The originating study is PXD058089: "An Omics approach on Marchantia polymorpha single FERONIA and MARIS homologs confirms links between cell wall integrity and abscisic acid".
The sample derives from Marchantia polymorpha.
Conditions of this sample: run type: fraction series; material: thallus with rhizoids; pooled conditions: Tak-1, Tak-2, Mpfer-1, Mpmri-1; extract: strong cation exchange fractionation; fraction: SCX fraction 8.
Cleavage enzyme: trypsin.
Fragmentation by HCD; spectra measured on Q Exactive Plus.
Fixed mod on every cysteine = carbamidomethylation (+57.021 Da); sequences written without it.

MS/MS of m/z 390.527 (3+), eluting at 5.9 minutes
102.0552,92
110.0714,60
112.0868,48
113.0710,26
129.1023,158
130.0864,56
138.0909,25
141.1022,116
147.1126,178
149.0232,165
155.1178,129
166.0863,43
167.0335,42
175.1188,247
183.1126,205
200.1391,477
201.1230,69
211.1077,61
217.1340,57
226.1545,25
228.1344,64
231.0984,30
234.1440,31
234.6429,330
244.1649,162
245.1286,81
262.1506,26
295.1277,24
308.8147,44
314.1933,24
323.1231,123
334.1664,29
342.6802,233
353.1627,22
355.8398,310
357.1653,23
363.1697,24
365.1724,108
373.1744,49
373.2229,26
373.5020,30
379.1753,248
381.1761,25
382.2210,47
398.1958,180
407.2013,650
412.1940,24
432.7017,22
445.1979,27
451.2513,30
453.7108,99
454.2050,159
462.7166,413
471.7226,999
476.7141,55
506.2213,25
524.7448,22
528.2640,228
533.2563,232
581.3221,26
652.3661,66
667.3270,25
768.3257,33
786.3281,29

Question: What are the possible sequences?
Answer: NLEESEHRR
Est. probability: 99%
Other contenders: n/a

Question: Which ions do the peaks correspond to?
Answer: 102.0552 Imm-E; 110.0714 Imm-H; 112.0868 Imm-R-NH3; 175.1188 y1; 200.1391 a2; 211.1077 b2-NH3; 228.1344 b2; 234.6429 y3++; 314.1933 y2-NH3; 334.1664 y5-NH3++; 342.6802 y5++; 398.1958 y6-H2O++; 407.2013 y6++; 451.2513 y3-NH3; 462.7166 y7-H2O++; 471.7226 y7++; 528.2640 y8++; 667.3270 y5-NH3

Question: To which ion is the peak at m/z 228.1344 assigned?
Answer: The identity of the m/z 228.1344 peak is b2: the first 2 residues (NL), charge 1+.

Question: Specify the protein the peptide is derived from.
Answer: 5-methyltetrahydropteroyltriglutamate--homocysteine S-methyltransferase (Mp_1g04570, A0AAF6ALH6), residues 484 to 492; the same sequence is also encoded elsewhere (other genes: 1).

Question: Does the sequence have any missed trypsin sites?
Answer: 1 missed: after R8.

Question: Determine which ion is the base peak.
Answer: m/z 471.7226 = y7++; the last 7 residues (EESEHRR), charge 2+.